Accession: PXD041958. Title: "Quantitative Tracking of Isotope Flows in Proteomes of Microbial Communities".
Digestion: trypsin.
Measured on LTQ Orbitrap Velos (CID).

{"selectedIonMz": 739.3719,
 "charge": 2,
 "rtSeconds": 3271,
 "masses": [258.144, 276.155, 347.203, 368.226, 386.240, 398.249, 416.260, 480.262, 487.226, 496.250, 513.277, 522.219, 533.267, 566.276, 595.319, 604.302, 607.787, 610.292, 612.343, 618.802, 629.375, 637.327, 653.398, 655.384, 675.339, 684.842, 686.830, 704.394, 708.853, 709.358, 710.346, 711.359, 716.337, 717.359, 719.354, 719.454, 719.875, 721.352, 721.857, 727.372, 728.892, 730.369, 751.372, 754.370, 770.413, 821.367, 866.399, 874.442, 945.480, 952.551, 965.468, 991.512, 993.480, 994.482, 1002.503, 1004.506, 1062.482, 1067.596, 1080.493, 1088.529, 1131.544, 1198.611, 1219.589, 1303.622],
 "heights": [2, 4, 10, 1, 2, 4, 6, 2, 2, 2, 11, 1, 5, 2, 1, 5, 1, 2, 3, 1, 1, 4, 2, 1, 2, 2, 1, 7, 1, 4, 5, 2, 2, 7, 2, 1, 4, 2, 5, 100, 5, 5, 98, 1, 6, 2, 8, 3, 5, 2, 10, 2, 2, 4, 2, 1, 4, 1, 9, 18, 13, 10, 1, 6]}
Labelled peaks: 347.203 y3 | 533.267 y5 | 604.302 y6 | 751.372 y7 | 866.399 y8 | 965.468 y9 | 1080.493 y10 | 618.802 y11++ | 675.339 y12++ | 398.249 b4 | 513.277 b5 | 612.343 b6 | 727.372 b7 | 874.442 b8 | 945.480 b9 | 1002.503 b10 | 1131.544 b11 | 566.276 b11++ | 1303.622 b13 | 1062.482 y10-H2O | 610.292 y11-NH3++ | 496.250 b5-NH3 | 595.319 b6-NH3 | 709.358 b7-H2O | 710.346 b7-NH3 | 607.787 b12-H2O++ | 730.369 prec-H2O++
Suggested sequence: AGIRDVDFAGETAR
ID confidence: high
Modifications: none | Mass error: -1.9 ppm | Share of listed intensity explained: 73% | Cleavages seen: 11 of 13 | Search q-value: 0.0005 | Residues the ladder does not order: A1-G2, T12-A13